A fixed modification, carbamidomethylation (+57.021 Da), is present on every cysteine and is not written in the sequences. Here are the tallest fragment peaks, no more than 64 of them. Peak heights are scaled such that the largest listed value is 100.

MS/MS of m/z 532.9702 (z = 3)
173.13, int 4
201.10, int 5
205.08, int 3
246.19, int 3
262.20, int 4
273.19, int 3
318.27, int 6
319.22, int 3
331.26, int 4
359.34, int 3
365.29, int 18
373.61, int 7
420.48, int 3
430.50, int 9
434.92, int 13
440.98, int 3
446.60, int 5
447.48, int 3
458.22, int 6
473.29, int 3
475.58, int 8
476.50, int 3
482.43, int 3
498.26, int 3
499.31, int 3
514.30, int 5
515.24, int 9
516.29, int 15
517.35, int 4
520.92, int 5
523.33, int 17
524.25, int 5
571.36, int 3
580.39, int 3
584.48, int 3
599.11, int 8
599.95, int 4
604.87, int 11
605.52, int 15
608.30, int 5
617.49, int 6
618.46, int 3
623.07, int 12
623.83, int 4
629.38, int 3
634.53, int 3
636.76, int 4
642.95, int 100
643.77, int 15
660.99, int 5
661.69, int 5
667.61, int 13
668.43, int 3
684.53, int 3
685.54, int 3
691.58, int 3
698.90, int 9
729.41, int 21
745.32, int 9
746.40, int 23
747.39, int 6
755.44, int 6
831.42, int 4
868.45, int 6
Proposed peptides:
#1 SIAIIAEGIPENLTR	0.90
Elemental formula: C70H121N19O23; Calculated monoisotopic mass: 1595.8883 Da; Share of listed intensity explained: 24%; Cleavages seen: 5 of 14; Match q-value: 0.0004
Fragment matches:
a2: 173.13
b2: 201.10
y6++: 365.29
b9++: 434.92
b5: 498.26
y9++: 515.24
b12++: 604.87
y13++: 698.90
y6: 729.41
y14-H2O++: 746.40
b9: 868.45

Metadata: Organism: Magallana gigas. The proteins had been digested by trypsin. MS2 resolution: low (0.5 m/z tolerance).